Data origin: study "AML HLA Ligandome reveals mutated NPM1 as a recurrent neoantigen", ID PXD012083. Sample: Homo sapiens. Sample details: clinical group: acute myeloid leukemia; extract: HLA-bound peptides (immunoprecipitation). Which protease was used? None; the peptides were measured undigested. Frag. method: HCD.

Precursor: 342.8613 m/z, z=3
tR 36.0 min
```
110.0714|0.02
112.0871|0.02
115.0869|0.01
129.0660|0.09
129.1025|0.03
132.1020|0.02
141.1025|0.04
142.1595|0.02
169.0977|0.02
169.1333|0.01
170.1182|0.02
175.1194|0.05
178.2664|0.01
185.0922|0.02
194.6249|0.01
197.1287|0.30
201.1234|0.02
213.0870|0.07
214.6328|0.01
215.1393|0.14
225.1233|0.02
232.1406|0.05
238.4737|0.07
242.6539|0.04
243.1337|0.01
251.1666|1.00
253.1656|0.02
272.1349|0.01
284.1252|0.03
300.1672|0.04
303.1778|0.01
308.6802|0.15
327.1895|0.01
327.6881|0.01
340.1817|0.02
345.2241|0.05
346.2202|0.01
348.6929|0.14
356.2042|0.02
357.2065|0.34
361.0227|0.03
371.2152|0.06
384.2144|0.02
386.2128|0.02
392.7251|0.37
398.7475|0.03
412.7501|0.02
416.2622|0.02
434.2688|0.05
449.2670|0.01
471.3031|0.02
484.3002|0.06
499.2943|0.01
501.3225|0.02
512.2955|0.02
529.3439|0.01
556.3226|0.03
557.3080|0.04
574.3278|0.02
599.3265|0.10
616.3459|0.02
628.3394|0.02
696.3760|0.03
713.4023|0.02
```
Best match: EIAPDIRGR (prob. 0.99)
Theoretical neutral mass: 1025.5618 Da | Protein: Protein RRP5 homolog (PDCD11, Q14690)
Matched peaks:
ion	m/z
immonium R-NH3	112.09
int AP-CO	141.10
int AP	169.10
y1+	175.12
int PD-CO	185.09
y3++	194.62
int PD	213.09
a2+	215.14
b2-H2O+	225.12
y2+	232.14
y6+++	238.47
y4-NH3++	242.65
b2+	243.13
y4++	251.17
int APD	284.13
y5-NH3++	300.17
y5++	308.68
y6-NH3++	348.69
y6++	357.21
y3-NH3+	371.22
y7-NH3++	384.21
y7++	392.73
y8++	449.27
y4-NH3+	484.30
y4+	501.32
y5-NH3+	599.33
y6-NH3+	696.38
y6+	713.40